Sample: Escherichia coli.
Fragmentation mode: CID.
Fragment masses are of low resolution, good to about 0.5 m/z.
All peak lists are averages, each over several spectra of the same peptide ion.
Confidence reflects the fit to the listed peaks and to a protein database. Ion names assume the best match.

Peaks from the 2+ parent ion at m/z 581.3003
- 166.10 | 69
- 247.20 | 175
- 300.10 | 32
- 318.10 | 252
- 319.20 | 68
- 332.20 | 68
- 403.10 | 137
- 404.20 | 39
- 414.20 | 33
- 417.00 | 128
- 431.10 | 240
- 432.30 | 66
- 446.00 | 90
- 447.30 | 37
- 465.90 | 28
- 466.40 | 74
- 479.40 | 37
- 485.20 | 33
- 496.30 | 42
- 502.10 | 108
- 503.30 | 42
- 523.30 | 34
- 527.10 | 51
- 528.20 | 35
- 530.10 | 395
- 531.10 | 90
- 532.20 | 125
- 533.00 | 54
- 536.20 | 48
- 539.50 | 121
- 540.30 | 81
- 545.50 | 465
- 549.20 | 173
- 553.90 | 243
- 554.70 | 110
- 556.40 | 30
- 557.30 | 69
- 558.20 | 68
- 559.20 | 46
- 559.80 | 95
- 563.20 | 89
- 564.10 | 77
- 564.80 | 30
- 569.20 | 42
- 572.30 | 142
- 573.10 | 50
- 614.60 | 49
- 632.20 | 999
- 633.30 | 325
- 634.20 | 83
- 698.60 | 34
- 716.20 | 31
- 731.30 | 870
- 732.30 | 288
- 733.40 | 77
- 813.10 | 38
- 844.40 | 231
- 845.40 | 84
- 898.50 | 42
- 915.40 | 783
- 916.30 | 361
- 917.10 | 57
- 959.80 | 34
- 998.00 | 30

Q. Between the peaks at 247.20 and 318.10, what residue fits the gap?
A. The residue matching the gap of 70.90 is alanine (A), residue mass 71.04.

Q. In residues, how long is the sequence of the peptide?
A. Peptide length = 12 residues.

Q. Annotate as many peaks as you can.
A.
247.20 → b2
300.10 → b3-H2O
318.10 → b3
332.20 → y4
403.10 → a4
431.10 → b4
432.30 → b4 M+1
530.10 → b5
531.10 → b5 M+1
532.20 → y11++
569.20 → b6-H2O
572.30 → precursor-H2O++
632.20 → y7
633.30 → y7 M+1
716.20 → b7
731.30 → y8
732.30 → y8 M+1
844.40 → y9
845.40 → y9 M+1
915.40 → y10
916.30 → y10 M+1

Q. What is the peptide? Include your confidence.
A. VM[+15.9949]ALVGENGAGK
Confidence in the match: 0.99

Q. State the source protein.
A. Ribose import ATP-binding protein RbsA (rbsA, P04983), residues 32 to 43.

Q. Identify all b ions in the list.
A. b2, b3, b4, b5 and b7.

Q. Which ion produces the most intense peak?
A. m/z 632.20 = y7; the last 7 residues (GENGAGK), charge 1+.